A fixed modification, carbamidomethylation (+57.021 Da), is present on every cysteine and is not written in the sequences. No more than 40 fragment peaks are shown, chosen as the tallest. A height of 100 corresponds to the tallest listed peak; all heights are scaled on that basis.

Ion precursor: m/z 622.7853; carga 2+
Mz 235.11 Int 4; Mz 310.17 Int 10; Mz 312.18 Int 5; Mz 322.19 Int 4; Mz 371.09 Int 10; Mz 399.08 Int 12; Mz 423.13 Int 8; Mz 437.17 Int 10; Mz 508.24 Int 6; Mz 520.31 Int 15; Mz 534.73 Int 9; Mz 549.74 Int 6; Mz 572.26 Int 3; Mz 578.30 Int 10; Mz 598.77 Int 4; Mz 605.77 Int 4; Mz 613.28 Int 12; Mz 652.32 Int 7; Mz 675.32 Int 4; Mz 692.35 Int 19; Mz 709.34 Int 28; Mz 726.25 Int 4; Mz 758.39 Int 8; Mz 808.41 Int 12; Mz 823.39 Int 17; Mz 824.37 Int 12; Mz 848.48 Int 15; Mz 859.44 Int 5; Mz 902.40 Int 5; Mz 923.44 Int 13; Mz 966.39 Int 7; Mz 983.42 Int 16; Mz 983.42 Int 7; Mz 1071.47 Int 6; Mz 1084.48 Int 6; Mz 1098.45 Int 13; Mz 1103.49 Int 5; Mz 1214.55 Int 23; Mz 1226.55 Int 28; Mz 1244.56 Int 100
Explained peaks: 652.32 [y4]; 709.34 [y5]; 808.41 [y6]; 923.44 [y7]; 572.26 [y9++]; 437.17 [b4]; 1244.56 [precursor]
Matches: {"TGYDVGYWQR": 0.99}
Elemental formula: C57H77N15O17; Calculated monoisotopic mass: 1243.5622 Da; Precursor mass error: -4.9 ppm; Intensity explained: 35%; Bond coverage: 5 of 9; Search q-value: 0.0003; Protein: DUF998 domain-containing protein (CCNA_02934, A0A0H3CBV9); Species: Caulobacter vibrioides; Precursor neutral mass: 1243.556 Da
Probably mixed in: DFCMNQQFR (2+, m/z 623.26): 423.13 [b3]; 578.30 [y4]; 692.35 [y5]; 823.39 [y6]; 983.42 [y7]

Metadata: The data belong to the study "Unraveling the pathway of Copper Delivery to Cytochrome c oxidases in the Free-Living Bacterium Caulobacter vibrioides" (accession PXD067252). This sample is of Caulobacter vibrioides NA1000 origin. Enzyme used for proteolysis: trypsin. Measurements were performed with timsTOF Pro as the instrument.